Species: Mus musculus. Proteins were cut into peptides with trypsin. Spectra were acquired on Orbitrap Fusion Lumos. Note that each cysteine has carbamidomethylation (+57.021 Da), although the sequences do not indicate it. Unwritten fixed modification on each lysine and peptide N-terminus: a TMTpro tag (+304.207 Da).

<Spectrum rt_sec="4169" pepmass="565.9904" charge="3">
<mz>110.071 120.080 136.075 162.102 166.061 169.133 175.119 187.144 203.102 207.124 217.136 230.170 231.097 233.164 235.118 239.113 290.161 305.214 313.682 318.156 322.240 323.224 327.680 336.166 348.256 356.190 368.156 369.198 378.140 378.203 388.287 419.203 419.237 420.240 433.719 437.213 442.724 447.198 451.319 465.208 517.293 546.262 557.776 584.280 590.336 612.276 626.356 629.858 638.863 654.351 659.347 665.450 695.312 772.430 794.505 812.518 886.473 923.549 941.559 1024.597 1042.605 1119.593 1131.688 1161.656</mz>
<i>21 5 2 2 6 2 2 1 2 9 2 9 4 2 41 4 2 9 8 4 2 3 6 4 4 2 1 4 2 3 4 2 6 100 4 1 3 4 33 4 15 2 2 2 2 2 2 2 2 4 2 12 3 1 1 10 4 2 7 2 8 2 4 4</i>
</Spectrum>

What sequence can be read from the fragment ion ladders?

The neutral mass of the precursor (m/z 565.9904, 3+) is 1694.949 Da.

y series | from C-terminus | start H2O + H+ (19.018):
y1 451.319: +432.301 = K(+304.21)
y3 665.450: +214.131 = a gap (could be L/I + T, in either order)
y4 812.518: +147.068 = F
y5 941.559: +129.041 = E
y6 1042.605: +101.046 = T
Subtracting the last y ion from MH+: 653.35 = a gap (could be W + Y, after taking off the terminal +304.21, in either order)

b series, read from the N-terminus, beginning at a proton (1.007):
b1 420.240: +419.233 = D with the terminal +304.21
b2 517.293: +97.053 = P
b3 654.351: +137.058 = H

Partial sequence: DPHTEF<214.131>K.

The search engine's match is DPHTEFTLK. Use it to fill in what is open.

214.131 = TL (calculated 214.132)
The peptide's calculated mass is 1694.949 Da.

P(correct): 99%
Annotation: immonium H at 110.071, immonium F at 120.080, internal TE-CO at 203.102, internal PH-CO at 207.124, internal TE at 231.097, internal PH at 235.118, internal HT at 239.113, cleaved tag at 305.214, internal PHT-H2O at 318.156, b3 2+ at 327.680, internal PHT at 336.166, internal HTE at 368.156, b4-H2O 2+ at 369.198, b4 2+ at 378.203, b1 at 420.240, b5-H2O 2+ at 433.719, b5 2+ at 442.724, y1 at 451.319, internal PHTE at 465.208, b2 at 517.293, b7-H2O 2+ at 557.776, y7 2+ at 590.336, internal PHTEF at 612.276, a3 at 626.356, y8-H2O 2+ at 629.858, y8 2+ at 638.863, b3 at 654.351, y3 at 665.450, y4-H2O at 794.505, y4 at 812.518, y5-H2O at 923.549, y5 at 941.559, y6-H2O at 1024.597, y6 at 1042.605, y7-H2O at 1161.656